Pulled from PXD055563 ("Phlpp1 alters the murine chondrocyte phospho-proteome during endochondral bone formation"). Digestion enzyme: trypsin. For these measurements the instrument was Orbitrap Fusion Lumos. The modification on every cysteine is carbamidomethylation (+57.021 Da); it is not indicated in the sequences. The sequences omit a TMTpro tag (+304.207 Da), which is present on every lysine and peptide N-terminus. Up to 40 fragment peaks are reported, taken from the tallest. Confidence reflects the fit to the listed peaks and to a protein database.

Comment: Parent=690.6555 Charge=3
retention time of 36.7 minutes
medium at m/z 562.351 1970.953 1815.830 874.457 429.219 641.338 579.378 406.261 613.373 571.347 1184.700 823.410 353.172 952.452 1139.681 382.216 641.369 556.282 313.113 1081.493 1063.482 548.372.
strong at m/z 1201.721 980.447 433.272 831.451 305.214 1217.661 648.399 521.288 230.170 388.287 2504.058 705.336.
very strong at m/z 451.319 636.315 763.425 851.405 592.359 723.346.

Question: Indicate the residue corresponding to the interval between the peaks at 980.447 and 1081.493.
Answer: The match is threonine (T): gap 101.046, residue mass 101.048.

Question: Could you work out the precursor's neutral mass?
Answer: Result 2068.945 Da; calc: (m/z − 1.00728) × 3.

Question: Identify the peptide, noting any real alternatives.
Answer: TDDSQETQDS[+79.9663]QK 99%

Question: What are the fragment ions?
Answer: 451.32: y1, 636.32: b3, 763.43: y4-H3PO4, 851.41: b5, 723.35: b4, 980.45: b6, 305.21: whole tag, 648.40: y3-H3PO4, 521.29: b2, 705.34: b4-H2O, 562.35: y2-NH3, 579.38: y2, 406.26: b1, 823.41: a5, 952.45: a6, 382.22: y4-H3PO4^2, 1081.49: b7, 1063.48: b7-H2O

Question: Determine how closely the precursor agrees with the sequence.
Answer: The calculated value is m/z 690.6555, and the resulting error is 0.0 ppm.

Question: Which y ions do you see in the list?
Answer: y1 and y2.

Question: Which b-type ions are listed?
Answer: b1, b2, b3, b4, b5, b6 and b7.

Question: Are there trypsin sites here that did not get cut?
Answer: None were missed.